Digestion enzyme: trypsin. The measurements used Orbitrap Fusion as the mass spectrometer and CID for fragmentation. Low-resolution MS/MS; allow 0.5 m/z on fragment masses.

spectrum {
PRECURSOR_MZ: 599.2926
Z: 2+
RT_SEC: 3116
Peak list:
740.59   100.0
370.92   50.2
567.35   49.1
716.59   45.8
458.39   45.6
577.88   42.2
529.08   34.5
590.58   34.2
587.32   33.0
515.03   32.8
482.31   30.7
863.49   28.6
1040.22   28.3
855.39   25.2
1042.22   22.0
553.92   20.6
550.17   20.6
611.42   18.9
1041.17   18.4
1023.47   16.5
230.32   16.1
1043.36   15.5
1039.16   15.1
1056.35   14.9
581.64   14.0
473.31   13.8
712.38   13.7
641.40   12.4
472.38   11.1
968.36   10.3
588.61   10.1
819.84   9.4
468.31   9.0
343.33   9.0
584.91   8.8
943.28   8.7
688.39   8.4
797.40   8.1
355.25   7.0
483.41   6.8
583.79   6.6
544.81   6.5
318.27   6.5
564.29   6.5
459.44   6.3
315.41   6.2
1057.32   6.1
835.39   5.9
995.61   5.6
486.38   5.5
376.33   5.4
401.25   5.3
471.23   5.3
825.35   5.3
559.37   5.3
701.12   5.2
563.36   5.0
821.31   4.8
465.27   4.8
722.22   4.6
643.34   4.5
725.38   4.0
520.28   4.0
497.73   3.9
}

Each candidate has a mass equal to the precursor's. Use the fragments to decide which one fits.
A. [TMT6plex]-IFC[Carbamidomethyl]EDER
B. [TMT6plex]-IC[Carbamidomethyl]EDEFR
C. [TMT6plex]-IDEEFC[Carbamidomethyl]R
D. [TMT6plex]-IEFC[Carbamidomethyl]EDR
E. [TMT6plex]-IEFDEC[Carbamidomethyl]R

Answer: C
b and y ions matched in the spectrum: 3 for A, 3 for B, 11 for C, 4 for D and 5 for E.

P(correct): 99%
Ion assignments:
740.59	y5
370.92	y5++
716.59	b4
458.39	b2
590.58	p-H2O++
587.32	b3
482.31	y3
863.49	b5
855.39	y6
611.42	y4
1023.47	b6
343.33	b1
483.41	y3 13C
318.27	y2-NH3
459.44	b2 13C
315.41	a1
995.61	a6
559.37	a3
465.27	y3-NH3